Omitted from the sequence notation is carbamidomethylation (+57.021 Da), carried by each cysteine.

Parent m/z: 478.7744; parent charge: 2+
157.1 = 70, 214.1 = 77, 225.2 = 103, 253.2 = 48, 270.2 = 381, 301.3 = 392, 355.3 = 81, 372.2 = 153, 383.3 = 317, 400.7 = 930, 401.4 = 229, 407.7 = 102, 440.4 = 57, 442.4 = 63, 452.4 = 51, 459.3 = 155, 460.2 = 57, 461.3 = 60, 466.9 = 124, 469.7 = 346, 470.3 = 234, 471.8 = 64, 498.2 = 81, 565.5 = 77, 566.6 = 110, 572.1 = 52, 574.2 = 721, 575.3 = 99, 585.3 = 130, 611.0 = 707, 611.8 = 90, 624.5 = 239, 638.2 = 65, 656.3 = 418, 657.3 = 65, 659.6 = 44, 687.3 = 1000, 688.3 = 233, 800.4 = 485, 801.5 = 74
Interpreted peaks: 301.3 = y3 +PGK, 372.2 = y4 +A, 459.3 = y5 +S, 574.2 = y6 +D, 687.3 = y7 +I, 800.4 = y8 +I, 400.7 = y8^2, 157.1 = b2 +GV, 270.2 = b3 +I, 383.3 = b4 +I, 498.2 = b5 +D, 585.3 = b6 +S, 656.3 = b7 +A, 253.2 = b3-NH3, 638.2 = b7-H2O, 355.3 = a4, 469.7 = parent-H2O^2, 460.2 = y5 M+1, 575.3 = y6 M+1, 657.3 = b7 M+1, 688.3 = y7 M+1, 801.5 = y8 M+1
Shortlist:
1. GVIIDSAPGK, 0.99
PTMs: none | Chemical formula: C42H73N11O14 | Calculated mass: 955.5338 Da | Mass error: +0.4 ppm | Explained intensity: 72% | Precursor neutral mass: 955.534 Da | Order not shown by the fragments: G1-V2, P8-K10

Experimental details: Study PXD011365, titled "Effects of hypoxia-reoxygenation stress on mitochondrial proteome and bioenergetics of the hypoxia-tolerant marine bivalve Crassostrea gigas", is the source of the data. Source species: Magallana gigas. The study asks how hypoxia-reoxygenation stress changes mitochondrial function and the mitochondrial proteome and phosphoproteome of the hypoxia-tolerant Pacific oyster. Gill mitochondria from oysters exposed to normoxia (control), 24 h hypoxia, or hypoxia followed by 1 h reoxygenation were analysed. Total mitochondrial proteome (n=3 per condition) and phosphoprotein-enriched fractions (n=5 per condition) were measured. Sample details: material: gill mitochondria; extract: phosphoprotein-enriched mitochondrial proteins. Proteins were cut into peptides with trypsin. Fragment tolerance: 0.5 m/z.